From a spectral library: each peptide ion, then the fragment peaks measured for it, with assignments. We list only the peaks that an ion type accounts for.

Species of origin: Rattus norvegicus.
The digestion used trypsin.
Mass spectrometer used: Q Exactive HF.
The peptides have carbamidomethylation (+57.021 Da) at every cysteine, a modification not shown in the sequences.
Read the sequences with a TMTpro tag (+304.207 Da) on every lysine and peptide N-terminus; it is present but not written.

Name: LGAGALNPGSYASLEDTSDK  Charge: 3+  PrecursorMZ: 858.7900
136.076 11 (imm(Y));
155.082 5 (internal PG);
224.103 12 (internal PGS-H2O);
242.114 9 (internal PGS);
305.215 4 (cleaved tag);
418.299 7 (b1);
451.320 18 (y1);
476.215 4 (internal PGSYA);
546.358 6 (b3);
566.347 15 (y2);
603.379 11 (b4);
646.422 4 (a5);
653.380 19 (y3);
674.416 38 (b5);
754.427 17 (y4);
787.500 40 (b6);
851.443 4 (y5-H2O);
869.454 23 (y5);
873.548 7 (a7);
901.543 100 (b7);
980.487 7 (y6-H2O);
998.497 22 (y6);
1038.591 4 (b9-NH3);
1055.618 6 (b9);
1111.581 8 (y7);
1124.637 9 (b10-H2O);
1142.650 8 (b10);
1180.603 4 (y8-H2O);
1198.613 16 (y8);
1269.651 7 (y9);
1673.821 6 (y13)
Reliability: 99%

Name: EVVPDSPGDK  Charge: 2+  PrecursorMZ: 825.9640
305.214 38 (cleaved tag);
406.262 8 (a1);
434.257 43 (b1);
451.319 71 (y1);
505.330 10 (a2);
533.325 76 (b2);
604.397 8 (a3);
632.393 84 (b3);
720.420 51 (y4);
807.452 59 (y5);
844.471 37 (b5);
931.503 10 (b6);
1019.532 100 (y7);
1118.604 20 (y8);
1200.605 7 (b9)
Reliability: 99%